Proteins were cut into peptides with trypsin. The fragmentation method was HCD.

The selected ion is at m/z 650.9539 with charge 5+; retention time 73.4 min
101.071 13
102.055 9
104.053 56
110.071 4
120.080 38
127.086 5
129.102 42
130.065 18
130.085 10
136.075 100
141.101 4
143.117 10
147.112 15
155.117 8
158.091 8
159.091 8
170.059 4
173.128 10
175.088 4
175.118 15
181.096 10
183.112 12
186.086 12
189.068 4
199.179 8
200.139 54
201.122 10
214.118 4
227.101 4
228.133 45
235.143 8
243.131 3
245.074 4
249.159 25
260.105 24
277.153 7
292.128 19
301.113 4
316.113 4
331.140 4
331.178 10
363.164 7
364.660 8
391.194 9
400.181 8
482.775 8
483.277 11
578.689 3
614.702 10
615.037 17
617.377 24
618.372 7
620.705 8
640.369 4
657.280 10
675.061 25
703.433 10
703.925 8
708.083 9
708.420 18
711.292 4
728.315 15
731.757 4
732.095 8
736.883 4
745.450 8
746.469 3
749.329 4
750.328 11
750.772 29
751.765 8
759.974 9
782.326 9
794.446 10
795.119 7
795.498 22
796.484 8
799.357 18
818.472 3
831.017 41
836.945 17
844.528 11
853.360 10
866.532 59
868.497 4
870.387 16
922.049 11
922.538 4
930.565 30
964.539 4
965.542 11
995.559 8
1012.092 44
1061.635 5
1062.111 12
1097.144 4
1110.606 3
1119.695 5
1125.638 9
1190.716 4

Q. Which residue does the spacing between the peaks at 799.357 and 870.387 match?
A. The residue mass of alanine (A) is 71.037, which matches the gap of 71.030.

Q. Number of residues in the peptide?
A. Length: 31 residues.

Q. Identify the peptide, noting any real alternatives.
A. NINADEAAAMGAVYQAAALSKAFKVKPFVVR [99%]

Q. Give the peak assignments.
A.
175.118 → y1
617.377 → y5
249.159 → y6+++
844.528 → y7
1119.695 → y9
1190.716 → y10
703.433 → y12++
759.974 → y13++
795.498 → y14++
831.017 → y15++
866.532 → y16++
930.565 → y17++
620.705 → y17+++
1012.092 → y18++
675.061 → y18+++
1061.635 → y19++
708.083 → y19+++
1097.144 → y20++
731.757 → y20+++
1125.638 → y21++
750.772 → y21+++
794.446 → y22+++
228.133 → b2
657.280 → b6
728.315 → b7
799.357 → b8
870.387 → b9
158.091 → y1-NH3
922.049 → y17-NH3++
711.292 → b7-NH3
782.326 → b8-NH3
853.360 → b9-NH3
200.139 → a2
173.128 → int(LS-CO)
183.112 → int(LS-H2O)
186.086 → int(NA)
189.068 → int(MG)
201.122 → int(LS)
214.118 → int(AAA)
245.074 → int(DE)
260.105 → int(AMG)
292.128 → int(YQ)
301.113 → int(NAD)
316.113 → int(ADE)
331.140 → int(AAMG)
363.164 → int(YQA)
391.194 → int(VYQ)
101.071 → imm Q
102.055 → imm E
104.053 → imm M
120.080 → imm F
136.075 → imm Y
708.420 → y19+++ M+1
732.095 → y20+++ M+1

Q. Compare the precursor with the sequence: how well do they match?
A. m/z calculated: 650.9539. Resulting error: 0.0 ppm.

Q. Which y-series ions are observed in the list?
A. y1, y5, y6, y7, y9, y10, y12, y13, y14, y15, y16, y17, y18, y19, y20, y21 and y22.

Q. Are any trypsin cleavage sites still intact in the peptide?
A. 2 missed, following K21 and K24.

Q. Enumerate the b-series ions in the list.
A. b2, b6, b7, b8 and b9.